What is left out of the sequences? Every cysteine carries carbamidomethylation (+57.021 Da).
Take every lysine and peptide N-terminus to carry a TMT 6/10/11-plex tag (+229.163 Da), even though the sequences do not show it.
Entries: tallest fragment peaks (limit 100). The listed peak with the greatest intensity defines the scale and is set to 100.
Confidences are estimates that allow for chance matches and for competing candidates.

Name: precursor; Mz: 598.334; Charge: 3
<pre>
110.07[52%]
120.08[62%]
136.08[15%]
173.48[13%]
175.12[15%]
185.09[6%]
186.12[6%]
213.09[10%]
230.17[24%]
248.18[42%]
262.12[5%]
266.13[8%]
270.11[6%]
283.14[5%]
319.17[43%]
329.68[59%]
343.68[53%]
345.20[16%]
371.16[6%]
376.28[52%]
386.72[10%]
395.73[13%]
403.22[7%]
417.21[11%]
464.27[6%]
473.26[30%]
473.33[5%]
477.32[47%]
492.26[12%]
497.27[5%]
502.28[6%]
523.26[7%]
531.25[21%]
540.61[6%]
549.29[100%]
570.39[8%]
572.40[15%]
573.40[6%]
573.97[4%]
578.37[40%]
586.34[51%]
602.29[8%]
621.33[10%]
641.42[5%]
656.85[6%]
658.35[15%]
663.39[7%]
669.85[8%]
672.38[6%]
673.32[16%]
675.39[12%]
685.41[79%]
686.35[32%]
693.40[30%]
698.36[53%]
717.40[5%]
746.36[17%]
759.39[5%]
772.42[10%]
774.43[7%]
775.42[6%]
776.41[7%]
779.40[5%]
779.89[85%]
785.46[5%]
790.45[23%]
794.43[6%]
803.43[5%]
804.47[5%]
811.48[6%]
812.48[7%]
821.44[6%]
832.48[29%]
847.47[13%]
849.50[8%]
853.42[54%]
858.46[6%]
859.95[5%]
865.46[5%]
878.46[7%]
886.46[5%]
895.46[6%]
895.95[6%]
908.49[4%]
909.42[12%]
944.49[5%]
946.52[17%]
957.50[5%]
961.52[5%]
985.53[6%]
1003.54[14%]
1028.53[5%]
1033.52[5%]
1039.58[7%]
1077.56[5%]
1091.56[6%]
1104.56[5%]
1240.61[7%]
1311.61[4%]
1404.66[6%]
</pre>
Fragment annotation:
m/z 376.28: y1 +K
m/z 477.32: y2 +T
m/z 578.37: y3 +T
m/z 693.40: y4 +D
m/z 790.45: y5 +P
m/z 395.73: y5++
m/z 847.47: y6 +G
m/z 961.52: y7 +N
m/z 473.26: b2 +QD
m/z 586.34: b3 +I
m/z 685.41: b4 +V
m/z 832.48: b5 +F
m/z 946.52: b6 +N
m/z 1003.54: b7 +G
m/z 675.39: y4-H2O
m/z 386.72: y5-H2O++
m/z 944.49: y7-NH3
m/z 1091.56: y8-NH3
m/z 985.53: b7-H2O
m/z 270.11: GPD internal
m/z 120.08: Imm-F
m/z 230.17: whole tag
Suggested sequence: QDIVFNGPDTTK (prob. 0.98)
PTMs: only the fixed ones
Intensity explained: 35%
Species: Chlamydomonas reinhardtii
Precursor neutral mass: 1791.980 Da
Stretches of unproven order: Q1-D2

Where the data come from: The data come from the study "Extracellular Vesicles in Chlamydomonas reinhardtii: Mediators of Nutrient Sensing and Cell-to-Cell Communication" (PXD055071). Sample species: Chlamydomonas reinhardtii. Conditions of this sample: material: extracellular vesicles from culture medium. Digest: trypsin. The instrument in this experiment was Orbitrap Fusion; ions were fragmented by HCD.